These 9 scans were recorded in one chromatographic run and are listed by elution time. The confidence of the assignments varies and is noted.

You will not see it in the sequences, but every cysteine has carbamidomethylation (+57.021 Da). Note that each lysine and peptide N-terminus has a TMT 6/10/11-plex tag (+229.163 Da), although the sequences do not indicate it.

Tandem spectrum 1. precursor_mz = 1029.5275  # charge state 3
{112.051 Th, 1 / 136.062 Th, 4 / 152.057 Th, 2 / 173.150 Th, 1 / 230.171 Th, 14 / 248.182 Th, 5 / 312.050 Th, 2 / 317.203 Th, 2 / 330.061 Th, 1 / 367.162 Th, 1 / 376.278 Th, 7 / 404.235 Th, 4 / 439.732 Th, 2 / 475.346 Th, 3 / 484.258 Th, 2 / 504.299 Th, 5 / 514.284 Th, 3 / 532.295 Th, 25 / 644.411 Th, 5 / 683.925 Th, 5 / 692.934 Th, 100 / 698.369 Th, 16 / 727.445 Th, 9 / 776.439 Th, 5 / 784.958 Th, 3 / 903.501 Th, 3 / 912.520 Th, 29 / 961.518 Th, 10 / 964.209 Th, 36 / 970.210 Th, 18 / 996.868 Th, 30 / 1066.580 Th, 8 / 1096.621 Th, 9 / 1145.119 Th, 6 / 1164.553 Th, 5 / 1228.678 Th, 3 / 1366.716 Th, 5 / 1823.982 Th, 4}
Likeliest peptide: SSQPS[Phospho]PTAVPASDS[Phospho]PPTKQEVK selected as M+1
Chance of being right: 98%
Next best: none in contention
Ions assigned: y1 376.278 | y2 475.346 | y7++ 644.411 | y8++ 692.934 | y9++ 776.439 | y13++ 961.518 | b1 317.203 | b2 404.235 | b3 532.295 | b9 1164.553 | y8-H2O++ 683.925 | y9-H3PO4++ 727.445 | y10-H3PO4++ 784.958 | y13-H3PO4++ 912.520 | y17-H3PO4++ 1096.621 | b3-H2O 514.284 | b5-H3PO4 698.369 | b9-H3PO4 1066.580 | a3 504.299 | intact tag 230.171

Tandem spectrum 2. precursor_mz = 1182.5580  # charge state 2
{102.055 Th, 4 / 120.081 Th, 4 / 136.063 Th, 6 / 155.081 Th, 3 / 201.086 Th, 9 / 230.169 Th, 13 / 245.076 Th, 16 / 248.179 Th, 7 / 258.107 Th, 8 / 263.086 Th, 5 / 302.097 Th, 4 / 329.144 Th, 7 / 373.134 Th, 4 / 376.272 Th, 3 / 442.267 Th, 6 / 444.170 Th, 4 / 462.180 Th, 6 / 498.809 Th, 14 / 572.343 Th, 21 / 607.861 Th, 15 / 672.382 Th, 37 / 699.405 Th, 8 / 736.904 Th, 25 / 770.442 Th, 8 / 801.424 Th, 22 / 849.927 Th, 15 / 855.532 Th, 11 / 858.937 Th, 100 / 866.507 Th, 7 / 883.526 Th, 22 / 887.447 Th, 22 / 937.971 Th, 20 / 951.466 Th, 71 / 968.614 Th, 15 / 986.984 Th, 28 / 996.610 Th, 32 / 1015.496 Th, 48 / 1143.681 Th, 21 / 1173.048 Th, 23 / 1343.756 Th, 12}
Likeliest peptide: ARQNALLFAEEEDGEAGAED
Chance of being right: 99%
Next best: none in contention
Ions assigned: y2 263.086 | y5 462.180 | b4 699.405 | b5 770.442 | b6 883.526 | b7 996.610 | b8 1143.681 | b10 1343.756 | b10++ 672.382 | b11++ 736.904 | b12++ 801.424 | b13++ 858.937 | b14++ 887.447 | y2-H2O 245.076 | y4-H2O 373.134 | y5-H2O 444.170 | b6-NH3 866.507 | b13-H2O++ 849.927 | a6 855.532 | a7 968.614 | internal AE 201.086 | internal GEA 258.107 | internal EDG 302.097 | internal EAGA 329.144 | Imm-E 102.055 | Imm-F 120.081 | intact tag 230.169

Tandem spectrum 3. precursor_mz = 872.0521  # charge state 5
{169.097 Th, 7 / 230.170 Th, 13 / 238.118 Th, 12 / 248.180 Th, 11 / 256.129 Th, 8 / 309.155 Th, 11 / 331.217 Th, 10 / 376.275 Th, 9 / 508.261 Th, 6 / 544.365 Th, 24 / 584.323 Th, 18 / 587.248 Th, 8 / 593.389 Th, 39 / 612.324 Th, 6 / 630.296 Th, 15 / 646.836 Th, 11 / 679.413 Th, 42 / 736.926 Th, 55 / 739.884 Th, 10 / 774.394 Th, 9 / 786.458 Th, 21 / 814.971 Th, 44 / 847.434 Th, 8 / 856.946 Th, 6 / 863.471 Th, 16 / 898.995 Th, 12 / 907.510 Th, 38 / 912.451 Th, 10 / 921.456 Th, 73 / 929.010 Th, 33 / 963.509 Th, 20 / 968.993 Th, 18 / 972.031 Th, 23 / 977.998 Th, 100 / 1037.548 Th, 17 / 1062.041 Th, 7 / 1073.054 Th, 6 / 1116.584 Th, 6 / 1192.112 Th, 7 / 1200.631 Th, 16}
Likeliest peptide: TPSS[Phospho]PSKSPASFEIPASAMEANGVDGDGLNKPAK selected as M+2
Chance of being right: 70%
Next best: TPS[Phospho]SPSKSPASFEIPASAMEANGVDGDGLNKPAK selected as M+2 (20%)
Ions assigned for the first candidate: y1 376.275 | y3 544.365 | y7++ 593.389 | y9++ 679.413 | y10++ 736.926 | y11++ 786.458 | y12++ 814.971 | y14++ 907.510 | y15++ 972.031 | y16++ 1037.548 | y18++ 1116.584 | y20++ 1200.631 | b1 331.217 | b7++ 612.324 | b10++ 739.884 | b13++ 921.456 | b14++ 977.998 | b16++ 1062.041 | y13-NH3++ 863.471 | y14-NH3++ 898.995 | y20-NH3++ 1192.112 | b4-H3PO4 584.323 | b8-H2O++ 646.836 | b11-H2O++ 774.394 | b13-H2O++ 912.451 | b14-H3PO4++ 929.010 | b14-H2O++ 968.993 | internal PA 169.097 | internal SPA-H2O 238.118 | internal SPA 256.129 | internal PASAME 587.248 | intact tag 230.170

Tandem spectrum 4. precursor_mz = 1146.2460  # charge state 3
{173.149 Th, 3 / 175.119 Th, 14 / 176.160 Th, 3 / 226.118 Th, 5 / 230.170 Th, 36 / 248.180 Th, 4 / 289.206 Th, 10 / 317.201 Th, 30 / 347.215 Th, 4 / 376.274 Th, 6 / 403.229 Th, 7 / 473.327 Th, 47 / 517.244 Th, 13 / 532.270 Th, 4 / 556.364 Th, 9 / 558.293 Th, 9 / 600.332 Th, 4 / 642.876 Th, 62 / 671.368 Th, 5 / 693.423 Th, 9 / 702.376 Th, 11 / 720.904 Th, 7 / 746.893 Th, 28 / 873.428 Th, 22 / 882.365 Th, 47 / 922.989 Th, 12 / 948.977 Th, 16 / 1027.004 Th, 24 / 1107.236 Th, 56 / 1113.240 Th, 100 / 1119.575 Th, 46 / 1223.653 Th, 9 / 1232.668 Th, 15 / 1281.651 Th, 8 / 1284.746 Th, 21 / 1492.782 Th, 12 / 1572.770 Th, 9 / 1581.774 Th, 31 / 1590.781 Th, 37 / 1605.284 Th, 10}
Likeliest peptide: SPWASDFKDFQESS[Phospho]PQKGLEVER selected as M+2
Chance of being right: 95%
Next best: none in contention
Ions assigned: y1 175.119 | y3 403.229 | y4 532.270 | y6 702.376 | y9 1284.746 | y9++ 642.876 | y17++ 1281.651 | b1 317.201 | b3 600.332 | b4 671.368 | b6 873.428 | b9 1492.782 | b9++ 746.893 | b12++ 948.977 | y11-H3PO4++ 720.904 | y14-H3PO4++ 922.989 | y17-H3PO4++ 1232.668 | b14-H3PO4++ 1027.004 | a1 289.206 | intact tag 230.170

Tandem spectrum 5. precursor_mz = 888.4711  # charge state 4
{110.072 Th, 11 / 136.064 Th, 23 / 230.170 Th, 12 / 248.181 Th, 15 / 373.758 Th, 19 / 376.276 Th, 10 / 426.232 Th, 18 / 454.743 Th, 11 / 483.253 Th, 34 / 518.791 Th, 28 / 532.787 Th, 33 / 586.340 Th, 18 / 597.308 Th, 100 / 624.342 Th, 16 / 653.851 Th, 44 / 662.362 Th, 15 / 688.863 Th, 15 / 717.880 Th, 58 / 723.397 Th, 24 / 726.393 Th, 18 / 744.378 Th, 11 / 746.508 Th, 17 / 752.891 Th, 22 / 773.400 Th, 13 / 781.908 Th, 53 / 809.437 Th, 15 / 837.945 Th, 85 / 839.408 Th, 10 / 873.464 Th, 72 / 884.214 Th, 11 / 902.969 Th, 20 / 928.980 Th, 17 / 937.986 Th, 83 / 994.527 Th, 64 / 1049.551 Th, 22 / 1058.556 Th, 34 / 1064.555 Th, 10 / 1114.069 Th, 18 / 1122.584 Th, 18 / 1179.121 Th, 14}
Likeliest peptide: EQVHQGGVELQQLEAGLQEAGEEDTRLK selected as M+1
Chance of being right: 99%
Next best: none in contention
Ions assigned: y1 376.276 | y4 746.508 | y4++ 373.758 | y9++ 624.342 | y10++ 688.863 | y11++ 752.891 | y12++ 809.437 | y13++ 837.945 | y14++ 873.464 | y15++ 937.986 | y16++ 994.527 | y17++ 1058.556 | y18++ 1122.584 | y19++ 1179.121 | b3 586.340 | b4 723.397 | b5++ 426.232 | b6++ 454.743 | b7++ 483.253 | b8++ 532.787 | b9++ 597.308 | b10++ 653.851 | b11++ 717.880 | b12++ 781.908 | b14++ 902.969 | y11-NH3++ 744.378 | y15-H2O++ 928.980 | y17-H2O++ 1049.551 | y18-NH3++ 1114.069 | b12-NH3++ 773.400 | Imm-H 110.072 | intact tag 230.170

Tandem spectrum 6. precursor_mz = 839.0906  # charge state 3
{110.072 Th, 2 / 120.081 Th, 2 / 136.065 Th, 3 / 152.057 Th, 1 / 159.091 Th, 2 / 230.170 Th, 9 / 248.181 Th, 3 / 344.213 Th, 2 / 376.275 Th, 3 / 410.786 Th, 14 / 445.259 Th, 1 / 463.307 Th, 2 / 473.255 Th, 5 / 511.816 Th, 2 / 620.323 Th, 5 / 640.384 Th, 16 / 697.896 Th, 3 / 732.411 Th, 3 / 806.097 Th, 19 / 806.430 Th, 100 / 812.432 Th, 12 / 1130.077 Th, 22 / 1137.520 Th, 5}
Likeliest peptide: NEFWFS[Phospho]DGSLSDKSK selected as M+1
Chance of being right: 98%
Next best: none in contention
Ions assigned: y1 376.275 | y2 463.307 | y3++ 410.786 | y5++ 511.816 | y8++ 640.384 | y9++ 697.896 | b1 344.213 | b2 473.255 | b3 620.323 | y10-H3PO4++ 732.411 | b7-H3PO4 1137.520 | a2 445.259 | p-H3PO4+++ 806.097 | Imm-F 120.081 | Imm-W 159.091 | intact tag 230.170 | p-H3PO4+++ M+1 806.430

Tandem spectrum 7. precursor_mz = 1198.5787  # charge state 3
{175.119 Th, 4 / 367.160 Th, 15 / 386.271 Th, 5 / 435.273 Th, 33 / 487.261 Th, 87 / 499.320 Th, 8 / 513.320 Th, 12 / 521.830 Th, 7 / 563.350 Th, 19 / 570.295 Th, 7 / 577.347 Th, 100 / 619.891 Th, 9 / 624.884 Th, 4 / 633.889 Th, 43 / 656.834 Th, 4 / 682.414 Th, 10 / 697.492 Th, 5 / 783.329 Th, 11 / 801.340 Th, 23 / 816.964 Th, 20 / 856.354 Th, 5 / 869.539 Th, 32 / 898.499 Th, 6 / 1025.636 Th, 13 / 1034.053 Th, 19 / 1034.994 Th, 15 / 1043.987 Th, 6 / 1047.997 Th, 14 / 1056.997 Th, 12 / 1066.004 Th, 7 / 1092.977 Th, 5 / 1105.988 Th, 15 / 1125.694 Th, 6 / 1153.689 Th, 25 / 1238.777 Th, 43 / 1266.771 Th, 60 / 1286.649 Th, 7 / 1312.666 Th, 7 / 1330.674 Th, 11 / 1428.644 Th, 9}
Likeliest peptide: RVVLGDGVQLPPGDYSTT[Phospho]PGGTLFSTT[Phospho]PGGTR selected as M+1
Chance of being right: 60%
Next best: RVVLGDGVQLPPGDYS[Phospho]TTPGGTLFSTT[Phospho]PGGTR selected as M+1 (10%); RVVLGDGVQLPPGDYST[Phospho]TPGGTLFSTT[Phospho]PGGTR selected as M+1 (5%)
Ions assigned for the first candidate: y1 175.119 | y5 487.261 | y8 856.354 | y14 1428.644 | b1 386.271 | b4 697.492 | b6 869.539 | b6++ 435.273 | b8 1025.636 | b8++ 513.320 | b9 1153.689 | b9++ 577.347 | b10 1266.771 | b10++ 633.889 | b11++ 682.414 | b14++ 816.964 | b15++ 898.499 | y6-H3PO4 570.295 | y14-H3PO4 1330.674 | b10-H2O++ 624.884 | b18-H3PO4++ 1034.053 | b23-H2O++ 1286.649 | a9 1125.694 | a10 1238.777 | internal PPGD 367.160

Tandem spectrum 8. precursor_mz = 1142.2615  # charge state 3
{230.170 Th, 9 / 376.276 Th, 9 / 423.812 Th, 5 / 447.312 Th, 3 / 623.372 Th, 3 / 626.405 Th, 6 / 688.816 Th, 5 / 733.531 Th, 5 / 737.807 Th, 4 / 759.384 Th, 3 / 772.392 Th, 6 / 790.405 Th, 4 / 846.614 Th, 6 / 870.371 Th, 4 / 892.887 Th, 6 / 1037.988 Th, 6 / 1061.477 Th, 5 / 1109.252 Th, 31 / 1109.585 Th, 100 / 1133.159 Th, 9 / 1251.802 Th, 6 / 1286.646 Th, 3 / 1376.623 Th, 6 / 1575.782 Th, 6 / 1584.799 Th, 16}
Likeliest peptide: ARS[Phospho]MDSSDLSDGAVTLQEYLELKK selected as M+1
Chance of being right: 55%
Next best: ARSMDS[Phospho]SDLSDGAVTLQEYLELKK selected as M+1 (20%); ARSMDSS[Phospho]DLSDGAVTLQEYLELKK selected as M+1 (15%)
Ions assigned for the first candidate: y1 376.276 | y2 733.531 | y3 846.614 | y3++ 423.812 | y6 1251.802 | y6++ 626.405 | y16++ 1133.159 | b5 870.371 | b11++ 737.807 | b5-H3PO4 772.392 | b8-H3PO4 1061.477 | b11-H3PO4 1376.623 | b11-H3PO4++ 688.816 | b15-H2O++ 892.887 | b18-H3PO4++ 1037.988 | intact tag 230.170

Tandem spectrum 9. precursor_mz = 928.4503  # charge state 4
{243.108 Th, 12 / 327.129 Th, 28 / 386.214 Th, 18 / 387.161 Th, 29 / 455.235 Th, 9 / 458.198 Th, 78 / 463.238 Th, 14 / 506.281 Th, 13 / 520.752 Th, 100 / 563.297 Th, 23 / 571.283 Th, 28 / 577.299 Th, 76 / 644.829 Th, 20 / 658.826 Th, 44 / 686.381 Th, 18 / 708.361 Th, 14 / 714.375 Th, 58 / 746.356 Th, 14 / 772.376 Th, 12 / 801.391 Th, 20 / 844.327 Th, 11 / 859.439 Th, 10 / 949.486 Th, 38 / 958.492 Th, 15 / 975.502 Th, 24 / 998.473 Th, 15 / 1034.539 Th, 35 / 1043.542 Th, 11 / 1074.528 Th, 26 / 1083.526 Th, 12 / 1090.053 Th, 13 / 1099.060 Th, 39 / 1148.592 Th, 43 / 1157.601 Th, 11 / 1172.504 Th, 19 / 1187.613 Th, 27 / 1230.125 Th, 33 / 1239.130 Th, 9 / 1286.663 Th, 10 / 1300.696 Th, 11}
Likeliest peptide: FEAHPNDLYVEGLPENIPFRS[Phospho]PSWYGIPR selected as M+1
Chance of being right: 90%
Next best: none in contention
Ions assigned: y8 975.502 | y16++ 998.473 | y18++ 1083.526 | b2 506.281 | b4 714.375 | b6++ 463.238 | b7++ 520.752 | b8++ 577.299 | b9++ 658.826 | b10++ 708.361 | b12++ 801.391 | y16-H3PO4++ 949.486 | y18-H3PO4++ 1034.539 | y18-H2O++ 1074.528 | y19-H3PO4++ 1099.060 | y20-H3PO4++ 1148.592 | y21-H3PO4++ 1230.125 | y22-H3PO4++ 1286.663 | a4 686.381 | internal PND 327.129

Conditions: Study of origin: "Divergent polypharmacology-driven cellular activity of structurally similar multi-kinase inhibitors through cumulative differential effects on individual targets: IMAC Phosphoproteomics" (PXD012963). The biological source of the sample is Homo sapiens. The study compares two structurally related multi-kinase inhibitors, foretinib and cabozantinib, in lung cancer cells to explain their different anticancer activity. This dataset holds IMAC phosphoproteomics of H1155 cells treated with either drug or DMSO in duplicate, with all six samples combined in one TMT 6-plex pool and split into fractions. Conditions of this sample: strain: NCI-H1155; material: cells; health: lung cancer cell line; dose: 1 µM; time: 3 h; extract: IMAC phosphopeptide enrichment; tmt channels: DMSO vehicle, foretinib, cabozantinib (duplicates each). The protein sample was treated with trypsin for digestion. The data come from Q Exactive.